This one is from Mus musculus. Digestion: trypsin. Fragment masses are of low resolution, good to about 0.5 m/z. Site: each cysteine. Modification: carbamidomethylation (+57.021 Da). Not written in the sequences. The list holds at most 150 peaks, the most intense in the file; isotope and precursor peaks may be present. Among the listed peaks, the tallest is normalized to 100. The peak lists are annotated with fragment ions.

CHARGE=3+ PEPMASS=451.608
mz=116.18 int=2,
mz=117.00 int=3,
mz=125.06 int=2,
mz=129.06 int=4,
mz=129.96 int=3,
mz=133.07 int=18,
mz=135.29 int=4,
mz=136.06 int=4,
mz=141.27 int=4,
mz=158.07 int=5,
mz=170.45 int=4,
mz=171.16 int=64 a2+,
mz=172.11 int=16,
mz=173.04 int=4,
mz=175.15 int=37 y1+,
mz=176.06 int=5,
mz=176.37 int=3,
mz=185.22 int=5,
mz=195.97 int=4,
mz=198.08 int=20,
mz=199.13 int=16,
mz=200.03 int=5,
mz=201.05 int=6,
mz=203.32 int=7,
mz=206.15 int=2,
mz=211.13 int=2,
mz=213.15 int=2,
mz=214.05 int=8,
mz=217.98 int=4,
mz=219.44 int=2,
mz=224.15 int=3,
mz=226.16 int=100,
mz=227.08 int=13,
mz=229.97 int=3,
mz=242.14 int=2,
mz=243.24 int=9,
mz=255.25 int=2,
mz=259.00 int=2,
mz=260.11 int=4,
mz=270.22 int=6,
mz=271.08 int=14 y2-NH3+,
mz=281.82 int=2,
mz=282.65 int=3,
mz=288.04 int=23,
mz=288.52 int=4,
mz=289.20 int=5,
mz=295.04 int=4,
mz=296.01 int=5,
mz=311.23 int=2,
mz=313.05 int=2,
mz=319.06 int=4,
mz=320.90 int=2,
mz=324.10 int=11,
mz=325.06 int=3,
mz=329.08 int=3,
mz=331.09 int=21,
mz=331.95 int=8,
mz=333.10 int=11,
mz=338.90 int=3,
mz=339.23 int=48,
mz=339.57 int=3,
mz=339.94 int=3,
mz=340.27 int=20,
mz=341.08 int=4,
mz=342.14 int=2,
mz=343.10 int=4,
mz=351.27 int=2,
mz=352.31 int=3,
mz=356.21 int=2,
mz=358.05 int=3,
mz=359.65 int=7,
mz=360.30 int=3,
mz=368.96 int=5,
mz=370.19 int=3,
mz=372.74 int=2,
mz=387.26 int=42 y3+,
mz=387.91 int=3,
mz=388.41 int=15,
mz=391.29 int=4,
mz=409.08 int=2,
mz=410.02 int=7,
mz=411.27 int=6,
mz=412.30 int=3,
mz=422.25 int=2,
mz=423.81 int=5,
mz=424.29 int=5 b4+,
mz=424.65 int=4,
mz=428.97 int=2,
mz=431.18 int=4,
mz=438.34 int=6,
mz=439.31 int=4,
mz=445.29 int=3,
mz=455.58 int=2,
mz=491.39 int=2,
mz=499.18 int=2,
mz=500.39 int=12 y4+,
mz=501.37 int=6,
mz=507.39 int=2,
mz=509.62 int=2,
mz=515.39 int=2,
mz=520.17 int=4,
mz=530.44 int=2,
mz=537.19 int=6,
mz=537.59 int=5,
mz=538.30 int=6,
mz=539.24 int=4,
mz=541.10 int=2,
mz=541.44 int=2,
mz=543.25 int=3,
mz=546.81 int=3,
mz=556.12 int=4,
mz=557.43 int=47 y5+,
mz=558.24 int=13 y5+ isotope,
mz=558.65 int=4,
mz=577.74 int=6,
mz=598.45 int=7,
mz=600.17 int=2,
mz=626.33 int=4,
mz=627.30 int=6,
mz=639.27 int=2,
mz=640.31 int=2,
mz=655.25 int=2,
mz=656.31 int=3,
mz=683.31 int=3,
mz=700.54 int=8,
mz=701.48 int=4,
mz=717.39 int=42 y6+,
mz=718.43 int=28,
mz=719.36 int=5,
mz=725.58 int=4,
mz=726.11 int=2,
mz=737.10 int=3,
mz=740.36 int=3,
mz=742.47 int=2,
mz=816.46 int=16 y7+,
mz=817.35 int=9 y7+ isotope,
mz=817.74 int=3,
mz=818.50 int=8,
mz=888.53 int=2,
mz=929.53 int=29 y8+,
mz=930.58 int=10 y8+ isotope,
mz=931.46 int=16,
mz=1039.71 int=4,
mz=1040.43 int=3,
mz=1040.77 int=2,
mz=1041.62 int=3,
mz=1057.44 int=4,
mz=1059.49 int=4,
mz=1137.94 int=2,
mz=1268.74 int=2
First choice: VVPQLVCGLVLR
Match probability: 0.99
Other contenders: none found
Formula: C61H109N17O15S | Theoretical neutral mass: 1351.8010 Da | Matched intensity: 29% | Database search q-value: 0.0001 | Protein match: Pulmonary surfactant-associated protein B (Sftpb, P50405) | Measured neutral mass: 1351.802 Da